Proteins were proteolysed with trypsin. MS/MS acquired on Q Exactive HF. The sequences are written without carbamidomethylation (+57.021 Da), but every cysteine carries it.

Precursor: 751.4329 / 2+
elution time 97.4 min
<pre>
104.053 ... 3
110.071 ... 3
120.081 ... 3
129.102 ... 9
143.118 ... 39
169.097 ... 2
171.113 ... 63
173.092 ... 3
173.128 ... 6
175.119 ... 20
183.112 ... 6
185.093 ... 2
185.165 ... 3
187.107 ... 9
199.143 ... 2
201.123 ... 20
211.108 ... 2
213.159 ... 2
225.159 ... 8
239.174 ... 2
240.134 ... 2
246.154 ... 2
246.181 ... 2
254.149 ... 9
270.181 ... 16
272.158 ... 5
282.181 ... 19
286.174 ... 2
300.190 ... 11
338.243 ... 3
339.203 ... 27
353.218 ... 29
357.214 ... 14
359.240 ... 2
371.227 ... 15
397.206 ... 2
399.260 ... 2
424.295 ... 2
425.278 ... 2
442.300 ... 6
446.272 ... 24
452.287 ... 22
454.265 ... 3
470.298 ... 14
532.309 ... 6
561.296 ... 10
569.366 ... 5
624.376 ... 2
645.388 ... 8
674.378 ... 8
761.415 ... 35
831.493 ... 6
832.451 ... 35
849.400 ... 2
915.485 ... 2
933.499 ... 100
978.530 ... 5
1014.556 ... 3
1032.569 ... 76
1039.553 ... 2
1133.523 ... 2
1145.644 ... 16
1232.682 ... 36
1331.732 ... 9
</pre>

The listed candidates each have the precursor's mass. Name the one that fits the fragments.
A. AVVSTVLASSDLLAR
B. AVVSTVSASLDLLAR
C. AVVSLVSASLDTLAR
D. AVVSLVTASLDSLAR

Option: D; peptide: AVVSLVTASLDSLAR. Tally of matched b and y ions: 12 for A, 9 for B, 13 for C and 17 for D.

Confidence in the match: confident, 99%
Annotation: y9 at 933.499; y10 at 1032.569; b2 at 171.113; a2 at 143.118; y12 at 1232.682; y8 at 832.451; y7 at 761.415; b4-H2O at 339.203; y4 at 446.272; b5-H2O at 452.287; SL internal at 201.123; y1 at 175.119; VSL-H2O internal at 282.181; y11 at 1145.644; b3 at 270.181; b4 at 357.214; b5 at 470.298; VSL internal at 300.190; y5 at 561.296; VS internal at 187.107; VTA-H2O internal at 254.149; y6 at 674.378; SL-CO internal at 173.128; SL-H2O internal at 183.112; a5 at 442.300; b6 at 569.366; VTA internal at 272.158; TA internal at 173.092; y10-H2O at 1014.556; LV-CO internal at 185.165; y2 at 246.154; y3 at 359.240; VV internal at 199.143; VS-H2O internal at 169.097; LV internal at 213.159; y9-H2O at 915.485; VVS internal at 286.174; VVSL internal at 399.260